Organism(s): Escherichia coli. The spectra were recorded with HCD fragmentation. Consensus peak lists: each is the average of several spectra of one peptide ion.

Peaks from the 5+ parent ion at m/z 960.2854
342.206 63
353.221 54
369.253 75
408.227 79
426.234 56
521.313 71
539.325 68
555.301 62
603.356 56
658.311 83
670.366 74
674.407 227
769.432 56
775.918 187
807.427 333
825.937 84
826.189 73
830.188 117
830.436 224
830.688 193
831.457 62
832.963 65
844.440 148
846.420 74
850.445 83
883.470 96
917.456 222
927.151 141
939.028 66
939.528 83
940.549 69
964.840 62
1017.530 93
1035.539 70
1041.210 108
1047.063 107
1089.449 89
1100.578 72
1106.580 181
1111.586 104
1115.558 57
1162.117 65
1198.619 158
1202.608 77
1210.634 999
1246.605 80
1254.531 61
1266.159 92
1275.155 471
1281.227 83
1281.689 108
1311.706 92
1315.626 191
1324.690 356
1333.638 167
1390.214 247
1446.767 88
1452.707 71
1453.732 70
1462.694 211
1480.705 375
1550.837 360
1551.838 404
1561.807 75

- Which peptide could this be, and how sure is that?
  {"LIDYGFHAPTMSFPVAGTLMVEPTESESKVELDRFIDAMLAIR": "firm"}

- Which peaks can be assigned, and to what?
  342.206 -> b3 | 426.234 -> internal-PVAGT | 539.325 -> internal-PVAGTL | 658.311 -> b12-H2O++ | 674.407 -> y6 | 807.427 -> y21+++ | 831.457 -> y14++ | 846.420 -> b7 | 850.445 -> y22+++ | 883.470 -> y23+++ | 917.456 -> b8 | 927.151 -> y24+++ | 939.028 -> y16++ | 939.528 -> y16++ 13C | 964.840 -> y25+++ | 1017.530 -> y27+++ | 1041.210 -> y28+++ | 1047.063 -> y18++ | 1106.580 -> y30+++ | 1111.586 -> y19++ | 1115.558 -> b10 | 1162.117 -> y20++ | 1210.634 -> y21++ | 1246.605 -> b11 | 1266.159 -> y22-H2O++ | 1275.155 -> y22++ | 1315.626 -> b12-H2O | 1324.690 -> y23++ | 1333.638 -> b12 | 1390.214 -> y24++ | 1446.767 -> y25++ | 1452.707 -> a13 | 1453.732 -> a13 13C | 1462.694 -> b13-H2O | 1480.705 -> b13

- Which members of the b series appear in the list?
  b3, b7, b8, b10, b11, b12 and b13.

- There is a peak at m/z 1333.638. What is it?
  Identity of m/z 1333.638: b12 - the first 12 residues (LIDYGFHAPTMS), charge 1+.

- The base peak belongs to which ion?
  At m/z 1210.634: y21++, corresponding to the last 21 residues (PTESESKVELDRFIDAMLAIR), charge 2+.